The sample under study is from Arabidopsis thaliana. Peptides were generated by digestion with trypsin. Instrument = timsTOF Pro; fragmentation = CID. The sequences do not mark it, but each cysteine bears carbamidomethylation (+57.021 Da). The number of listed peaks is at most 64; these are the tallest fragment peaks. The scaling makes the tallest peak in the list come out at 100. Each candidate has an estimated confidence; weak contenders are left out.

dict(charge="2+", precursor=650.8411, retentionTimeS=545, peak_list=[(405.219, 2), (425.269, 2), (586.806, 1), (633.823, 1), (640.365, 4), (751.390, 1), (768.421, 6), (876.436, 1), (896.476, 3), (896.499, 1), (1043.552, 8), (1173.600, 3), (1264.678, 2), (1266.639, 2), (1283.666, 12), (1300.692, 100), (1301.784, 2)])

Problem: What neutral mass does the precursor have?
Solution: 1299.668 Da, which is the difference m/z − 1.00728 multiplied by 2.

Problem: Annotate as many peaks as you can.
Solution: 405.219 (b3+), 425.269 (y3+), 586.806 (y9++), 640.365 (y5+), 751.390 (y6-NH3+), 768.421 (y6+), 876.436 (b7+), 896.476 (y7+), 1043.552 (y8+), 1300.692 (p+)

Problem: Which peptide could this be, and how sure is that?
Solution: KEFQQSQHLR
Reliability: confident
Not ruled out: none